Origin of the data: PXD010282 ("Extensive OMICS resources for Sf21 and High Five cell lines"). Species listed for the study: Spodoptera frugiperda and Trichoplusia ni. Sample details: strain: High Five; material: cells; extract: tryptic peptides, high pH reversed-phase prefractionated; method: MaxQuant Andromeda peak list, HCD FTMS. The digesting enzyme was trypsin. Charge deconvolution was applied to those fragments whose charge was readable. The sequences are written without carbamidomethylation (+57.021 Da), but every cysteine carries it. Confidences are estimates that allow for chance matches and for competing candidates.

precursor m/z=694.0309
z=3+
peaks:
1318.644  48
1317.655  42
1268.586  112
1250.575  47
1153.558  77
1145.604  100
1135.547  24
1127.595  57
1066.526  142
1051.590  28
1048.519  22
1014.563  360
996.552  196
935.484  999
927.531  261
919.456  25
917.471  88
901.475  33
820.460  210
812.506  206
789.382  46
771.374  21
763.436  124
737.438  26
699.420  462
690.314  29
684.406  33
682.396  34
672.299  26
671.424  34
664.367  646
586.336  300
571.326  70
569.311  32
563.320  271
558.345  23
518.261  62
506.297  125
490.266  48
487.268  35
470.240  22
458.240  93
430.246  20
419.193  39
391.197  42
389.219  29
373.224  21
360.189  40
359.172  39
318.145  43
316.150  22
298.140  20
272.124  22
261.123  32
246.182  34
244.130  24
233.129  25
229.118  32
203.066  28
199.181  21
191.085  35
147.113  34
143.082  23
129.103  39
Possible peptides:
- KPFNVLIDSMN(+0.98)GVTGPYVK - 99%
Theoretical neutral mass: 2079.0711 Da
Share of listed intensity explained: 90%
Cleavages seen: 15 of 18
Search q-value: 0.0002
Precursor neutral mass: 2079.071 Da
Residues the ladder does not order: K1-F3, P16-Y17
Matched peaks:
129.103	y1-H2O
147.113	y1
203.066	int. DS
229.118	int. ID
233.129	int. PY-CO
246.182	y2
261.123	int. PY
272.124	int. N(+0.98)GV
298.140	int. IDS-H2O
316.150	int. IDS
318.145	int. GPY
359.172	int. PFN
373.224	b3
419.193	int. TGPY
458.240	int. PFNV
470.240	b4-NH3
487.268	b4
506.297	y4
558.345	a5
563.320	y5
569.311	b5-NH3
571.326	int. PFNVL
586.336	b5
664.367	y6
671.424	a6
682.396	b6-NH3
684.406	int. PFNVLI
699.420	b6
763.436	y7
812.506	b7
820.460	y8
917.471	y9-H2O
919.456	y17-NH3²⁺
927.531	b8
935.484	y9
996.552	b9-H2O
1014.563	b9
1048.519	y10-H2O
1066.526	y10
1127.595	b10-H2O
1135.547	y11-H2O
1145.604	b10
1153.558	y11
1250.575	y12-H2O
1268.586	y12
1317.655	b12